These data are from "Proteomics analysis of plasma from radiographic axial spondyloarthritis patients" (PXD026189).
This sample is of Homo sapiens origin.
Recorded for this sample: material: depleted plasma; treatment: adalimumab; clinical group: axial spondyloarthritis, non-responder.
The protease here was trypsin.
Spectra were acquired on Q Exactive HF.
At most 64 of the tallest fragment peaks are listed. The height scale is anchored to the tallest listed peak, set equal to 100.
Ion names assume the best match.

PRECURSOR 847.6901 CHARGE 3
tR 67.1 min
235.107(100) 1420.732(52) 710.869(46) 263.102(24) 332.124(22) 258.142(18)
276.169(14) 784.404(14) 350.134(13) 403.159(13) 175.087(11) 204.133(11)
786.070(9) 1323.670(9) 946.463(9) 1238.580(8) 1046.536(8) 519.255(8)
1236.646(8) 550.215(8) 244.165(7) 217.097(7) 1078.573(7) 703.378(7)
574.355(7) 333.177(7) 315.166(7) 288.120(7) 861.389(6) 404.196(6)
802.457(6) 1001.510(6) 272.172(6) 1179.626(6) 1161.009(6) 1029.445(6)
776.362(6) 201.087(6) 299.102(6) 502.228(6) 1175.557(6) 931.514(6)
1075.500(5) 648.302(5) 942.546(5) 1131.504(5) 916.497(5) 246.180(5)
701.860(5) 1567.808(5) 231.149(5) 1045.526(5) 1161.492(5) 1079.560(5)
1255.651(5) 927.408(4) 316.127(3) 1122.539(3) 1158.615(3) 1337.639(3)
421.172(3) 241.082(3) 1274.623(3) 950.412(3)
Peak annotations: none made
Best hit: no confident match